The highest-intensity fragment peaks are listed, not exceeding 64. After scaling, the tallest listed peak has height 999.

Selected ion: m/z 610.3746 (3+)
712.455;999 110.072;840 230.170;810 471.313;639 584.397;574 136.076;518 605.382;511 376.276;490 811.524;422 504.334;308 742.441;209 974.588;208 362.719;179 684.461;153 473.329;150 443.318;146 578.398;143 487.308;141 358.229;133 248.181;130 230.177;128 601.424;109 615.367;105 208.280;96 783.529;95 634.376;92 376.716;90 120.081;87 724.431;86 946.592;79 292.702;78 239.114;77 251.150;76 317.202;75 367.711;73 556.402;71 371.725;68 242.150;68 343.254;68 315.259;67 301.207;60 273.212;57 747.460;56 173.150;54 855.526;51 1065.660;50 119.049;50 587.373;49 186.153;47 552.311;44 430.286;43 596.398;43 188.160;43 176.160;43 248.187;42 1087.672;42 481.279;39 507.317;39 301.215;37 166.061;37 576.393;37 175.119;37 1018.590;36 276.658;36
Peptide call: [TMT6plex]-AGLLQVYIHTQK[TMT6plex]
Certainty: 0.99
Modifications: a TMT 6/10/11-plex tag on the N-terminus and a TMT 6/10/11-plex tag on K12
Monoisotopic mass: 1828.0976 Da
Intensity explained: 78%
Bond coverage: 11 of 11
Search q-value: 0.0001
Protein: Ribosomal RNA small subunit methyltransferase NEP1 (EMG1, Q92979)
Residues: 103-114
Observed mass: 1828.102 Da
Order taken from the database: none
Fragment matches: 110.07 (imm H), 136.08 (imm Y), 230.17 (intact tag), 239.11 (int(HT)), 242.15 (int(LQ)), 251.15 (int(IH)), 273.21 (a_1), 301.21 (b_1), 358.23 (b_2), 362.72 (y_4-H2O(2+)), 371.73 (y_4(2+)), 376.28 (y_1), 443.32 (a_3), 471.31 (b_3), 487.31 (y_2-NH3), 504.33 (y_2), 556.40 (a_4), 584.40 (b_4), 587.37 (y_3-H2O), 605.38 (y_3), 684.46 (a_5), 712.46 (b_5), 724.43 (y_4-H2O), 742.44 (y_4), 783.53 (a_6), 811.52 (b_6), 855.53 (y_5), 946.59 (a_7), 974.59 (b_7), 1018.59 (y_6), 1087.67 (b_8)

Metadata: The sample was prepared from Homo sapiens. Experimental condition: run type: fraction series; material: cells; fraction: 8. Digestion of the proteins employed trypsin. Instrument = Q Exactive HF; fragmentation = HCD.